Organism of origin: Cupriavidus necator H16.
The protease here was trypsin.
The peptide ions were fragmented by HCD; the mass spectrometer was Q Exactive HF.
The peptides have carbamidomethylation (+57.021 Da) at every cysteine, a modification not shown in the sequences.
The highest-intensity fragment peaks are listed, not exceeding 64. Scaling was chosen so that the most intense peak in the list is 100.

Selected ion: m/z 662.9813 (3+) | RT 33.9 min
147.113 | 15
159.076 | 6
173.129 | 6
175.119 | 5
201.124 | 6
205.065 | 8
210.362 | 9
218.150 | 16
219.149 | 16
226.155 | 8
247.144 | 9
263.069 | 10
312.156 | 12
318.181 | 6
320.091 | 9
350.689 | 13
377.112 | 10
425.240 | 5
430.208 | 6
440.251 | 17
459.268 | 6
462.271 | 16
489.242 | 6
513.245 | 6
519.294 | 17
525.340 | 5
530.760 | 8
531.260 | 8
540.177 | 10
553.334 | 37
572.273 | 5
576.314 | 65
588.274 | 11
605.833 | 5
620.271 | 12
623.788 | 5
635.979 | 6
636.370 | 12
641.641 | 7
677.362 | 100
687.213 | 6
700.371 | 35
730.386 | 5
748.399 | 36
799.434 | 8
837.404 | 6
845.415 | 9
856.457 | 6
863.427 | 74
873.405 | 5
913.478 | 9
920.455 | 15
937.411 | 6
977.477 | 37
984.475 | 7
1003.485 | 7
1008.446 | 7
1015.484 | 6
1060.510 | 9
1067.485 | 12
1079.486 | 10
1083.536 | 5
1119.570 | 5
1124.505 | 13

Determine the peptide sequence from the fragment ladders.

At charge 3+, a precursor m/z of 662.9813 gives a neutral mass of 1985.922 Da.

y ions in order from the C-terminus, measured from water plus a proton (19.018):
y1 147.113: +128.095 = K
y2 218.150: +71.037 = A
y4 462.271: +244.121 = perhaps F + P, or L/I + M (order unknown)
y5 519.294: +57.023 = G
y6 576.314: +57.020 = G
y7 677.362: +101.048 = T
y8 748.399: +71.037 = A
y? 1067.485: +319.086 = an unresolved gap
Gap between the last y ion and the whole peptide (MH+): 919.44 = an unresolved gap

b ions: N-terminus first, starting mass one proton (1.007):
b2 226.155: +225.148 = perhaps K + P (order unknown)
b4 440.251: +214.096 = perhaps D + V (order unknown)
b5 553.334: +113.083 = L/I
b6 700.371: +147.037 = M(+15.99)
b7 863.427: +163.056 = Y
b8 920.455: +57.028 = G
b9 977.477: +57.022 = G
b10 1124.505: +147.028 = M(+15.99)

Given the precursor mass, the b ion at 1124.505 and the y ion at 748.399 break bonds that are 115.03 apart: D

That gives <gap 225.148><gap 214.096>LM[+15.9949]YGGM[+15.9949]DATGG<gap 244.121>AK; these steps do not settle the rest. Read L as L or I.

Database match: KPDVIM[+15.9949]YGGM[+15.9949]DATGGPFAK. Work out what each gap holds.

KP weighs 225.148, for the gap of 225.148.
DV weighs 214.095, for the gap of 214.096.
PF weighs 244.121, for the gap of 244.121.
Its calculated mass is 1985.923 Da, and the precursor gives 1985.922.

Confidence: 0.99
Fragment matches:
y(1) +K	147.113
y(2) +A	218.150
y(4) +PF	462.271
y(5) +G	519.294
y(6) +G	576.314
y(7) +T	677.362
y(8) +A	748.399
y(11) +GM[+15.9949]D	1067.485
b(2) +KP	226.155
b(4) +DV	440.251
b(5) +I	553.334
b(6) +M[+15.9949]	700.371
b(6)^2	350.689
b(7) +Y	863.427
b(8) +G	920.455
b(9) +G	977.477
b(9)^2	489.242
b(10) +M[+15.9949]	1124.505
b(11)^2 +D	620.271
y(2)-NH3	201.124
y(8)-H2O	730.386
y(11)-CH4SO	1003.485
y(12)-CH4SO	1060.510
b(6)-CH4SO	636.370
b(7)-CH4SO	799.434
b(7)-H2O	845.415
b(8)-CH4SO	856.457
b(9)-CH4SO	913.478
a(5)	525.340
int. TG	159.076
int. GM[+15.9949]	205.065
int. M[+15.9949]D	263.069
int. PDV	312.156
int. GM[+15.9949]D	320.091
int. GGM[+15.9949]D	377.112
int. PDVI	425.240
int. PDVIM[+15.9949]	572.273